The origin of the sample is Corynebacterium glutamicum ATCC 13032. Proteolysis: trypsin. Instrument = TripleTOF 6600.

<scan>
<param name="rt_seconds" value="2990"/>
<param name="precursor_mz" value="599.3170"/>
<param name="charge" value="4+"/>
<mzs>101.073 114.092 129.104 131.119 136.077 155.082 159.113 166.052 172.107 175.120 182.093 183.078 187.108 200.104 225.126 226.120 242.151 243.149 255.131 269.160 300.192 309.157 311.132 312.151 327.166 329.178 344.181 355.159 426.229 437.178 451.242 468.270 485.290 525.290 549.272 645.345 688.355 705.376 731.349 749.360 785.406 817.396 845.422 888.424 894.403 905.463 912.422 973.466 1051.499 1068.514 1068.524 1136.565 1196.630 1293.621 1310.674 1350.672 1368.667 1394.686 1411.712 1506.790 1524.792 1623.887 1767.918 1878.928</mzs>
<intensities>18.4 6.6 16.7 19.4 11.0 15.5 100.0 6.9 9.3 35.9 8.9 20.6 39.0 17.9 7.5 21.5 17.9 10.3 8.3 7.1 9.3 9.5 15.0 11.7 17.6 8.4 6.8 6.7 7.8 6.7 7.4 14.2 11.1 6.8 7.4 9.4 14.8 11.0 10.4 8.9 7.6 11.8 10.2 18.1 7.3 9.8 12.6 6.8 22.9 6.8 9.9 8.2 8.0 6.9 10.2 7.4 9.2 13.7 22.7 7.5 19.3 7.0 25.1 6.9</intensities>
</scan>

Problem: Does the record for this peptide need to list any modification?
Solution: No, none to report.

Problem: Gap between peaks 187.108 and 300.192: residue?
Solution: The interval measures 113.084 and matches leucine or isoleucine (L/I), residue mass 113.084.

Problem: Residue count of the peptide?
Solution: 22 residues.

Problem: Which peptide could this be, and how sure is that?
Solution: SVLQAQGSVLTNKYAEGYPGRR
Confidence in the match: confident, 99%

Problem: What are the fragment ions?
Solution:
101.073  Q immonium
136.077  Y immonium
155.082  int(PG)
159.113  a2
172.107  int(QA-CO)
175.120  y1
187.108  b2
200.104  int(QA)
242.151  int(LQ)
243.149  y4²⁺
300.192  b3
468.270  y4-NH3
485.290  y4
688.355  y6-NH3
705.376  y6
817.396  y7-NH3
888.424  y8-NH3
905.463  y8
1051.499  y9-NH3
1068.524  y9
1196.630  y10
1293.621  y11-NH3
1310.674  y11
1394.686  y12-NH3
1411.712  y12
1506.790  y13-H2O
1524.792  y13
1623.887  y14
1767.918  y16
1878.928  y17-NH3

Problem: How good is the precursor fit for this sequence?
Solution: A theoretical m/z of 599.3186 puts the error at -2.6 ppm.

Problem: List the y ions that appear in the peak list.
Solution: y1, y4, y6, y8, y9, y10, y11, y12, y13, y14 and y16.

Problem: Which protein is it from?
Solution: Serine hydroxymethyltransferase (glyA, Q93PM7), residues 49 to 70.

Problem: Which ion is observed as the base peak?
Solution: That peak, m/z 159.113, is a2: the first 2 residues (SV), charge 1+, minus CO.